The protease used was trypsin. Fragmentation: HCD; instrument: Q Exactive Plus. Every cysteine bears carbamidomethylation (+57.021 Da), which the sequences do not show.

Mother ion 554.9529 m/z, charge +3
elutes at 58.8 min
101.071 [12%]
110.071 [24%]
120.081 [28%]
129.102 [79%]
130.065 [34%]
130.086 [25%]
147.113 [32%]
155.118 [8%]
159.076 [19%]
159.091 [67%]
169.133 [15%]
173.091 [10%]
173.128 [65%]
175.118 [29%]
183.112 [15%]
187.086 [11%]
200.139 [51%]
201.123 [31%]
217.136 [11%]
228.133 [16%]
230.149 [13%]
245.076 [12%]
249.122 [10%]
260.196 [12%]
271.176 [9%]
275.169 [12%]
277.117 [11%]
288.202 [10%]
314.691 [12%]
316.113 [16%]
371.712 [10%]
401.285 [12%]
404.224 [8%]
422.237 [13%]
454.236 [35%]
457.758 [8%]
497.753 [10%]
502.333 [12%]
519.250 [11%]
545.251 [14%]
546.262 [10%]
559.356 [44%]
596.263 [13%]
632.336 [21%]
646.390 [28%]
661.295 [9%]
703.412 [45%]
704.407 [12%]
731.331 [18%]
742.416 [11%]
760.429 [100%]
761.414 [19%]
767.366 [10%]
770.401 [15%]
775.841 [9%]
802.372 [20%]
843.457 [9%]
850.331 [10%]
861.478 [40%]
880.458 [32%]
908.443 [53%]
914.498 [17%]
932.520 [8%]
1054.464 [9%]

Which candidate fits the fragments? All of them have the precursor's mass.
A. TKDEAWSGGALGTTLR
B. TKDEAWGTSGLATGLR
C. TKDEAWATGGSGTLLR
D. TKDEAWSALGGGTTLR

C; TKDEAWATGGSGTLLR. Matching the b and y ions to the spectrum gives 7 for A, 7 for B, 15 for C and 7 for D.

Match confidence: high
Assigned peaks: 760.429 = y8, 159.091 = imm. W, 703.412 = y7, 559.356 = y5, 861.478 = y9, 175.118 = y1, 646.390 = y6, 802.372 = b7, 159.076 = int(TG), 731.331 = b6, 914.498 = y10-H2O, 316.113 = int(DEA), 545.251 = b5, 230.149 = b2, 422.237 = y9-H2O++, 314.691 = y6-H2O++, 502.333 = y4, 245.076 = int(DE), 401.285 = y3, 742.416 = y8-H2O, 371.712 = y8-H2O++, 173.091 = b3++, 288.202 = y2, 271.176 = y2-NH3, 932.520 = y10, 457.758 = y10-H2O++